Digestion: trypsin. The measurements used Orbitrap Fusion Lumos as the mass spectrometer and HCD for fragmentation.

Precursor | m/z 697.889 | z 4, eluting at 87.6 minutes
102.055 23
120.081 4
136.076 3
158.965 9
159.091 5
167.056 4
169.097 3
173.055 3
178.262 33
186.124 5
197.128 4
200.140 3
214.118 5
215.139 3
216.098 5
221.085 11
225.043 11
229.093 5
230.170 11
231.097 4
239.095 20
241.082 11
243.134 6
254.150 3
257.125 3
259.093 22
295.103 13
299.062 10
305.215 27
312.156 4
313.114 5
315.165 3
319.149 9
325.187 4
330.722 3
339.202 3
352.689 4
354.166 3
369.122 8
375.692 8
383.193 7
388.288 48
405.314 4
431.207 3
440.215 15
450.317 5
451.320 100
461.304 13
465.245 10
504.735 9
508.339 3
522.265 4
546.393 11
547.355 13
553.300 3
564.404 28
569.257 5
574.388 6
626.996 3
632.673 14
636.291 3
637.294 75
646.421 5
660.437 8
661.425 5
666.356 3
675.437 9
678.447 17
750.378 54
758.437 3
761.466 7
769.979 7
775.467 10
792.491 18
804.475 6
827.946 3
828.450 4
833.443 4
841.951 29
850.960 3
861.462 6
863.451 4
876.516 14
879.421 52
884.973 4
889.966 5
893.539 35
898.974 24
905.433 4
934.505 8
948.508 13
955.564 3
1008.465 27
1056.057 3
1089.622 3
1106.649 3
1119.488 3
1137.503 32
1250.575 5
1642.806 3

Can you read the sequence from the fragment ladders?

For precursor m/z 697.889 and charge 4+: neutral mass 2787.527 Da.

For the y series, read from the C-terminus and start from water plus a proton (19.018):
y1 451.320: +432.302 = K(+304.21)
y2 564.404: +113.084 = L/I
y3 678.447: +114.043 = N
y4 792.491: +114.044 = N
y5 893.539: +101.048 = T
y7 1106.649: +213.110 = perhaps G + R, or N + V (order unknown)
The last y ion falls 1681.89 short of MH+, which corresponds to a gap of unknown composition

Series: b; read from: N-terminus; start: a proton (1.007):
b1 465.245: +464.238 = C(+57.02) with the terminal +304.21
b2 522.265: +57.020 = G
b3 637.294: +115.029 = D
b4 750.378: +113.084 = L/I
b5 879.421: +129.043 = E
b6 1008.465: +129.044 = E
b7 1137.503: +129.038 = E

From b 1137.503, y 1106.649 and the neutral mass: 545.39 = perhaps K(+304.21) + L/I (order unknown)

Sequence with mass gaps: [+304.2071]-C[+57.0215]GDLEEE[545.39 Da][213.110 Da]TNNLK[+304.2071]. Each L may be isoleucine.

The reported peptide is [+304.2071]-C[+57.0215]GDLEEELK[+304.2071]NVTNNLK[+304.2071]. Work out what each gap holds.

545.39 Da is LK[+304.2071], whose residues add up to 545.386.
213.110 Da is NV, whose residues add up to 213.111.
The whole peptide comes to 2787.526 Da, against 2787.527 measured.

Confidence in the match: confident
Ion assignments: {"imm E": 102.055, "internal GD": 173.055, "internal NV-28": 186.124, "internal NV": 214.118, "internal LE-28": 215.139, "internal TN": 216.098, "internal NN": 229.093, "internal EE-28": 231.097, "internal EE-18": 241.082, "internal LE": 243.134, "internal EE": 259.093, "cleaved tag": 305.215, "internal NVT": 315.165, "y1": 451.320, "b1": 465.245, "b2": 522.265, "y2-18": 546.393, "internal K[+304.2071]N": 547.355, "y2": 564.404, "b3": 637.294, "internal K[+304.2071]NV": 646.421, "y3-18": 660.437, "y3-17": 661.425, "internal ELK[+304.2071]": 675.437, "y3": 678.447, "b4": 750.378, "y8-17^2": 761.466, "y8^2": 769.979, "y4-17": 775.467, "y4": 792.491, "internal EELK[+304.2071]": 804.475, "b9-17^2": 833.443, "b9^2": 841.951, "y5-17": 876.516, "b5": 879.421, "b10-18^2": 889.966, "y5": 893.539, "b10^2": 898.974, "b11^2": 948.508, "y11^2": 955.564, "b6": 1008.465, "b13^2": 1056.057, "y7-17": 1089.622, "y7": 1106.649, "b7-18": 1119.488, "b7": 1137.503}